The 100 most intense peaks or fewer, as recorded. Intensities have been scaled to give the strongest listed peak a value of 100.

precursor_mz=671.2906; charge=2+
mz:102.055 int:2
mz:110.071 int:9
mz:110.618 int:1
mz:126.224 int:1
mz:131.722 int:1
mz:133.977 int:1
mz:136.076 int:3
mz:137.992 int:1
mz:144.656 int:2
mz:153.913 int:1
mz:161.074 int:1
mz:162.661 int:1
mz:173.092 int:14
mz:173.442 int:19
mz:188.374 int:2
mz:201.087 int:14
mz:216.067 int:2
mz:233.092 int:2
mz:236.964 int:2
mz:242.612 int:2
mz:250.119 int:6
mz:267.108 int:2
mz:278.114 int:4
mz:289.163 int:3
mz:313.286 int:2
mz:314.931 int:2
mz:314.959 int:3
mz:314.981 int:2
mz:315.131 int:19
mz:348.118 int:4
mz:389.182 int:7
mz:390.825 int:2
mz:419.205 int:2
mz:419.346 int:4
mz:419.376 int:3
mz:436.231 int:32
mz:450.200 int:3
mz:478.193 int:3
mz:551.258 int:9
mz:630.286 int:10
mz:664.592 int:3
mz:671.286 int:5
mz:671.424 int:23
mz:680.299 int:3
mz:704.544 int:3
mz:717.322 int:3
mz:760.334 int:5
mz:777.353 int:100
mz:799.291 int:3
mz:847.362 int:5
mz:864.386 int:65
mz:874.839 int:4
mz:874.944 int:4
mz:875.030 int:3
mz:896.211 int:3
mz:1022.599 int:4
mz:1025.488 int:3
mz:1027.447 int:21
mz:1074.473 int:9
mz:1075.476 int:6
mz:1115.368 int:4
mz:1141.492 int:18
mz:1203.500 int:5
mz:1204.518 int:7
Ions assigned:
- y3 +NRF, 436.231
- y4 +D, 551.258
- y5 +E, 680.299
- y6 +P, 777.353
- y6(2+), 389.182
- y7 +S, 864.386
- y8 +Y, 1027.447
- y9 +N, 1141.492
- b2 +AE, 201.087
- b3 +N, 315.131
- b4 +Y, 478.193
- y3-17, 419.205
- y6-17, 760.334
- y7-17, 847.362
- a2, 173.092
- a4, 450.200
- p(2+), 671.286
- int. NY-28, 250.119
- int. NY, 278.114
- Imm-E, 102.055
- Imm-Y, 136.076
Peptide: AENYSPEDNRF
Est. probability: 99%
Cleavages seen: 7 of 10; Protein match: Glutamine-dependent NAD(+) synthetase (NADSYN1, Q6IA69); Organism: Homo sapiens; Stretches of unproven order: A1-E2, N9-F11

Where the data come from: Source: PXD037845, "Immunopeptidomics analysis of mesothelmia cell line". Sample from Homo sapiens. Enzyme field: none; sample not digested. Data were collected on Orbitrap Fusion.